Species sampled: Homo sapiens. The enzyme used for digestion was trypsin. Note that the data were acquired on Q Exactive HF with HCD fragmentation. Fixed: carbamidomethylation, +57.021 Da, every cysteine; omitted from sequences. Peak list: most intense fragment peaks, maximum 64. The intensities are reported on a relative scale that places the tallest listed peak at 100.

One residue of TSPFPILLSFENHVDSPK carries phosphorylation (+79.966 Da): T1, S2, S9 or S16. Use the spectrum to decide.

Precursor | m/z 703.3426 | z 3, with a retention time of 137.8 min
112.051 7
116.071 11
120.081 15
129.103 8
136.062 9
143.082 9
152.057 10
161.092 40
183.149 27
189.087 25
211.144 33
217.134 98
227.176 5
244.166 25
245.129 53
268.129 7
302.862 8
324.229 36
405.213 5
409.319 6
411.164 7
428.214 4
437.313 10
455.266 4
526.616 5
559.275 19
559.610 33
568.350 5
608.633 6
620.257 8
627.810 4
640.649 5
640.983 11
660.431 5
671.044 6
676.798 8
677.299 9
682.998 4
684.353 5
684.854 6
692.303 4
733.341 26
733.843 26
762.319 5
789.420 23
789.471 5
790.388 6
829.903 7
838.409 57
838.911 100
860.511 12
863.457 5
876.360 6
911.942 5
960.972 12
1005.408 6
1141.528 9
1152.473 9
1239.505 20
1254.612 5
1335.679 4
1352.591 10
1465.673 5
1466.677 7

Placement on S16 fits y3 at 411.164, y7 at 876.360 and y9 at 1152.473; placement on S9 does not. Compatible with b2 at 189.087, y12^2 at 733.341 and y14^2 at 838.409: S16. Not compatible: S2. S16, not T1, is consistent with b2 at 189.087, y12^2 at 733.341 and y14^2 at 838.409. Modified at S16: TSPFPILLSFENHVDS(ph)PK.

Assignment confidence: 99%
Assignments:
imm(F): 120.081
y1-H2O: 129.103
a2: 161.092
b2: 189.087
y2: 244.166
b3-H2O: 268.129
int. PIL: 324.229
y3: 411.164
y4-H3PO4: 428.214
int. PILL: 437.313
int. PFPI: 455.266
int. PFPIL: 568.350
y10^2: 620.257
y11-H3PO4^2: 627.810
y16^3: 640.649
y11^2: 676.798
y11^2 iso1: 677.299
y12-H3PO4^2: 684.353
y12-H3PO4^2 iso1: 684.854
y12^2: 733.341
y12^2 iso1: 733.843
y6: 762.319
y14-H3PO4^2: 789.420
y14-NH3^2: 829.903
y14^2: 838.409
y14^2 iso1: 838.911
y7: 876.360
y15^2: 911.942
y8: 1005.408
y10-H3PO4: 1141.528
y9: 1152.473
y10: 1239.505
y11-H3PO4: 1254.612
y11: 1352.591
y12: 1465.673
y12 iso1: 1466.677